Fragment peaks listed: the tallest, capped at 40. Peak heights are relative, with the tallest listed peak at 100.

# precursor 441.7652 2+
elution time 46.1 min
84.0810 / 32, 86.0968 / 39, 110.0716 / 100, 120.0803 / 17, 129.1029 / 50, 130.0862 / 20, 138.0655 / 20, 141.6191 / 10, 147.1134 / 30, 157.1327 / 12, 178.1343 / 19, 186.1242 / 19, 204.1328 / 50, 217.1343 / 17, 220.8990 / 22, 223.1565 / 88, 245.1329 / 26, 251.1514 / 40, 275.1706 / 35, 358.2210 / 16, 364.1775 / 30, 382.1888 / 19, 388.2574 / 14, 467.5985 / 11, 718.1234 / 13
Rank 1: HIMIIAGK, probability 0.99
Explained intensity: 79%
Cleavages seen: 6 of 7
Source protein: FeS assembly protein SufD (sufD, A0A0H2ZMP6)
Protein's organism: Streptococcus pneumoniae
Observed mass: 881.516 Da
Residues whose order the peaks leave open: H1-I2
Assignments:
84.0810  K-NH3 immonium
86.0968  L/I immonium
110.0716  H immonium
129.1029  y1-H2O
130.0862  y1-NH3
147.1134  y1
186.1242  y2-H2O
204.1328  y2
223.1565  a2
245.1329  internal-IM
251.1514  b2
275.1706  y3
364.1775  b3-H2O
382.1888  b3
388.2574  y4

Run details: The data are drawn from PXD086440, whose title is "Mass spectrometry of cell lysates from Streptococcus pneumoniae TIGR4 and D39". Organisms in this study: Streptococcus pneumoniae TIGR4 and Streptococcus pneumoniae D39. Conditions of this sample: strain: D39; genotype: wild type; material: cell lysate; extract: size-exclusion fractions 4-5, >10 kDa, SDS-PAGE band. The proteins had been digested by trypsin. The measurements were made on Q Exactive HF.